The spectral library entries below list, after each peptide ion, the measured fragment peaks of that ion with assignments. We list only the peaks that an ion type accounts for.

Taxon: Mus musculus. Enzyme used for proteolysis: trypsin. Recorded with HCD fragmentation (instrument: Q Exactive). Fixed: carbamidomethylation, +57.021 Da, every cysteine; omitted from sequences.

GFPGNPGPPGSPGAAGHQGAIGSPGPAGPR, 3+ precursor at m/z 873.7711
- 155.082|38 int. PG
- 177.103|7 a2
- 212.104|4 int. NP
- 252.135|7 int. PGP
- 269.125|100 int. PGN
- 302.151|8 b3
- 326.148|7 int. GNPG
- 329.194|4 y3
- 339.167|8 int. PPGS
- 359.174|5 b4
- 366.178|8 int. PGNP
- 396.187|4 int. PGSPG
- 423.199|11 int. PGNPG
- 445.221|20 a5
- 456.189|16 b5-NH3
- 473.216|12 b5
- 493.243|11 int. PGPPGS
- 610.262|7 b7-NH3
- 627.294|5 b7
- 651.358|36 y7
- 738.393|9 y8
- 795.413|45 y9
- 805.738|10 y28 3+
- 827.927|27 y19 2+
- 871.444|5 y20 2+
- 899.951|8 y21 2+
- 908.499|20 y10
- 948.482|27 y22 2+
- 979.530|9 y11
- 987.998|6 y23-H2O 2+
- 988.498|8 y23-NH3 2+
- 997.009|71 y23 2+
- 1025.521|19 y24 2+
- 1036.557|44 y12
- 1065.045|6 y25-H2O 2+
- 1065.540|8 y25-NH3 2+
- 1074.047|71 y25 2+
- 1147.597|5 y13-NH3
- 1164.615|20 y13
- 1301.679|4 y14
- 1358.700|9 y15
- 1429.736|7 y16
- 1654.849|16 y19
- 1895.958|7 y22
P(correct): 98%

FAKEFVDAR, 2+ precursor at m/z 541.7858
- 175.119|19 y1
- 191.117|20 a2
- 200.140|14 int. AK
- 219.113|11 b2
- 240.135|7 int. KE-H2O
- 246.156|100 y2
- 258.145|7 int. KE
- 347.211|7 b3
- 361.180|6 y3
- 424.220|10 y7-NH3 2+
- 432.734|41 y7 2+
- 442.244|8 y4-H2O
- 458.241|7 b4-H2O
- 460.253|15 y4
- 468.251|10 y8 2+
- 476.253|21 b4
- 533.274|10 prec-NH3 2+
- 607.320|56 y5
- 718.354|13 y6-H2O
- 736.362|88 y6
- 837.414|7 b7
- 864.457|42 y7
P(correct): 99%

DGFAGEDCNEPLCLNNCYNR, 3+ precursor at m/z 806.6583
- 133.043|25 imm. C(cam)
- 175.118|22 y1
- 183.149|24 int. PL-CO
- 211.144|24 int. PL
- 289.161|23 y2
- 320.124|51 b3
- 371.177|21 int. PLC
- 391.161|24 b4
- 452.226|24 y3
- 577.227|17 b6
- 612.261|32 y4
- 662.300|57 y10 2+
- 726.301|70 y5
- 823.319|25 y6-NH3
- 840.339|100 y6
- 852.288|14 b8
- 953.428|82 y7
- 966.328|12 b9
- 1078.362|18 b10-NH3
- 1095.364|63 b10
- 1113.464|84 y8
- 1226.560|14 y9
- 1306.571|12 y10-NH3
- 1323.593|65 y10
P(correct): 99%

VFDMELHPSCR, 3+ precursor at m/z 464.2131
- 158.093|3 y1-NH3
- 175.119|24 y1
- 219.149|31 a2
- 229.129|3 b2-H2O
- 247.143|3 b2
- 260.123|3 y4 2+
- 328.651|5 y5 2+
- 362.177|3 b3
- 376.117|17 int. DME
- 422.182|6 y3
- 449.713|3 y7 2+
- 489.202|2 int. DMEL
- 502.209|9 y4-NH3
- 515.231|4 y8 2+
- 519.234|100 y4
- 523.186|4 int. FDME
- 572.752|5 y9 2+
- 646.283|2 y10 2+
- 656.291|36 y5
- 769.378|13 y6
- 898.414|10 y7
- 1029.463|4 y8
P(correct): 99%